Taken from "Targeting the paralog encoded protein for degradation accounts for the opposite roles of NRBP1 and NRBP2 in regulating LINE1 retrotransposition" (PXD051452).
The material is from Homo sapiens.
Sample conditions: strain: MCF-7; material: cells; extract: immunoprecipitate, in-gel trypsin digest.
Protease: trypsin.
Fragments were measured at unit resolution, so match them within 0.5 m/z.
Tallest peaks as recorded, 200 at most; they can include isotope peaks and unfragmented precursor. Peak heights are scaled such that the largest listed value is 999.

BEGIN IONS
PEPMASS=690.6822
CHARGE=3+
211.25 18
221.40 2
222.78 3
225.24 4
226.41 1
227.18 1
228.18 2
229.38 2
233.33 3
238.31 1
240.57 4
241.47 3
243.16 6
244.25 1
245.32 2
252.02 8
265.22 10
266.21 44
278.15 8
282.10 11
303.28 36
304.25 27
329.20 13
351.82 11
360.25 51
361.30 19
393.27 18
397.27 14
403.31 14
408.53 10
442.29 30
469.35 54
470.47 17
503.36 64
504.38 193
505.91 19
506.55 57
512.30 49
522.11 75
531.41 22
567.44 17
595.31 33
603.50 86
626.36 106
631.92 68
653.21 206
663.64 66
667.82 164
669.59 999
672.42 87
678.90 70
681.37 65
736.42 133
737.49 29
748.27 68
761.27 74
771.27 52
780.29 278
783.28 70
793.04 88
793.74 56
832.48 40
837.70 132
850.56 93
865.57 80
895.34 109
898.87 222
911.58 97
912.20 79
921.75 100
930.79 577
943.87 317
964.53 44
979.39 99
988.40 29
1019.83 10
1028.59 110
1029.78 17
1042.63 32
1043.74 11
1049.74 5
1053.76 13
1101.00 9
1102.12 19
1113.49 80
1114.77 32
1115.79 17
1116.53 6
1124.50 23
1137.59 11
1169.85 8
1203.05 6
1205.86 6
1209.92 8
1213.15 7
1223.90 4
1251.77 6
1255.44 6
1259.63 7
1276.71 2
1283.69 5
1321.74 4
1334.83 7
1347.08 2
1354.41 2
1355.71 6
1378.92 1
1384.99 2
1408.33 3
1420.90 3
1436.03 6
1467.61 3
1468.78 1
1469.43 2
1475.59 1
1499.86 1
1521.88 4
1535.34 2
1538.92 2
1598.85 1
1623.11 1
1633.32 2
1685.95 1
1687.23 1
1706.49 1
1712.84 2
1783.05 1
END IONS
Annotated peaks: 736.42 = y6; 865.57 = y7; 1028.59 = y8; 780.29 = y12^2; 837.70 = y13^2; 895.34 = y14^2; 930.79 = y15^2; 512.30 = b5; 1042.63 = b9; 522.11 = b9^2; 603.50 = b10^2; 667.82 = b11^2; 783.28 = b13^2; 921.75 = y15-H2O^2; 737.49 = y6 13C; 1029.78 = y8 13C; 1043.74 = b9 13C
Rank 1: (+26.02)-LAADDFRVKYETELAM(+15.99)R (0.80)